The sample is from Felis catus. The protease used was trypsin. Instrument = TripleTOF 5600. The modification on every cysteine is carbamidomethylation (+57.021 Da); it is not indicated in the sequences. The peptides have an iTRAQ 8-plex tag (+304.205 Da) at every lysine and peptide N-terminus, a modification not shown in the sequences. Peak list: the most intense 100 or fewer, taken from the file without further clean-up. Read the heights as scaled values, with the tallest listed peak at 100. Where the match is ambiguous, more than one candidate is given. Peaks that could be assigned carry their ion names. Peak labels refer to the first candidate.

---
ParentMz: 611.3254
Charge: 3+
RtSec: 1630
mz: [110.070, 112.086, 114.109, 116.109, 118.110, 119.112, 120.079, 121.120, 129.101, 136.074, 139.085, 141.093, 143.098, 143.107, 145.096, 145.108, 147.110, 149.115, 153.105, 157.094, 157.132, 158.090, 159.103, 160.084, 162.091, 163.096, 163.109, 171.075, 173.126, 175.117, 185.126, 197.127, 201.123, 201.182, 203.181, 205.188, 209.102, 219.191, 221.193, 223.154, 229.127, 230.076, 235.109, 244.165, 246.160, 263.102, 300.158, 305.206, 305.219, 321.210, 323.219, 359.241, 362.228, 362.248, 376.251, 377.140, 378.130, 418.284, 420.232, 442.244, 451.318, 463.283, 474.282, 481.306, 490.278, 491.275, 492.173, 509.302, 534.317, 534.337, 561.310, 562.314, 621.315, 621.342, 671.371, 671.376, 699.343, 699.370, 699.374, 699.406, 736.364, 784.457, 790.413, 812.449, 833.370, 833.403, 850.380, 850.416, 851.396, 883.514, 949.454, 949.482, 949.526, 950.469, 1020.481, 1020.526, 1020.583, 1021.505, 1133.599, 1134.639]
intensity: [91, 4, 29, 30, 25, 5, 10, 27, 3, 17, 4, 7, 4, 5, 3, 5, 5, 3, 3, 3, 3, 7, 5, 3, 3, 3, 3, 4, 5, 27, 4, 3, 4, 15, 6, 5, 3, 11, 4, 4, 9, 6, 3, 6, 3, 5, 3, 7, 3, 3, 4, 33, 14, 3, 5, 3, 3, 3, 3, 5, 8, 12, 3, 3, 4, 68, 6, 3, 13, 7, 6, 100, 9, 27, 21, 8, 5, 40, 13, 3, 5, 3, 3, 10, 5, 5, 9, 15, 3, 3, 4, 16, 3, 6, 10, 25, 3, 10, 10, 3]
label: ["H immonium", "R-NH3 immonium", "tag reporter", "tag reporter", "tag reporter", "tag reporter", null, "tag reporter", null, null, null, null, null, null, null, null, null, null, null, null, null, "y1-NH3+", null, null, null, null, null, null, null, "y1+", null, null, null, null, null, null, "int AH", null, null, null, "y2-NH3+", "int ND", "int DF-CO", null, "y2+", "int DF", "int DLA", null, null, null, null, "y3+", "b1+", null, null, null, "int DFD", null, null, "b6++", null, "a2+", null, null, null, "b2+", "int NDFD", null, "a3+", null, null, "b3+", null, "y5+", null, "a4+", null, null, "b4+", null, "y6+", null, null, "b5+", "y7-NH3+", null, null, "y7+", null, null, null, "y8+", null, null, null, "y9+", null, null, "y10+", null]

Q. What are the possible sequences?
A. GEAHLAVNDFDLAR
Posterior probability: 0.99

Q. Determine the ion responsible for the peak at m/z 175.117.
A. m/z 175.117: y1+, the last residue (R), charge 1+.

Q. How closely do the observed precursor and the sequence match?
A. The theoretical m/z is 611.3250, which gives an error of +0.7 ppm.

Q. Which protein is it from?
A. peptidylprolyl isomerase (FKBP4, A0ABI7Z705), residues 360 to 373.